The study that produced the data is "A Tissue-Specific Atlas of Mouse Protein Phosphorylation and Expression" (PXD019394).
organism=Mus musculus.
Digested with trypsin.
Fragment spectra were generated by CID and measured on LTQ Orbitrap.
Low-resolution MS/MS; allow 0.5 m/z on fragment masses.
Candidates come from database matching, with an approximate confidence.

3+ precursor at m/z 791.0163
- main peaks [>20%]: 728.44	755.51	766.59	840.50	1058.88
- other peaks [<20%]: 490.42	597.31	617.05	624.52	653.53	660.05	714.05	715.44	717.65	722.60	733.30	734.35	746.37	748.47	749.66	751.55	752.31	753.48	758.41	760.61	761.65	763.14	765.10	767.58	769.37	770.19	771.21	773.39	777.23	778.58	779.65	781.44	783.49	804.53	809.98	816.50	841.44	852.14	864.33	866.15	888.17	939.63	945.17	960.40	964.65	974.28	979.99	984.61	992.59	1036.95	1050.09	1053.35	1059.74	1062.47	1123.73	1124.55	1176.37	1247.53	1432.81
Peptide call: VYINYYDMNAANVGWN[Deamidated]GSTFA, probable, 95%
PTMs: deamidation on N16; Elemental formula: C108H147N25O34S; Precursor error: +0.3 ppm; Bond coverage: 11 of 20; Protein's organism: Mus musculus; Measured neutral mass: 2370.027 Da; Order taken from the database: V1-N4, D7-M8, N16-A21
Fragment ions: 766.59 (b13²⁺), 840.50 (y8), 1058.88 (b19-H2O²⁺), 888.17 (b15²⁺), 624.52 (b10²⁺), 660.05 (b11²⁺), 841.44 (y8 13C), 816.50 (b6), 653.53 (b5), 597.31 (y6), 490.42 (b4), 1053.35 (y10), 783.49 (y7), 1432.81 (b12), 1176.37 (b9), 1247.53 (b10), 1062.47 (b8)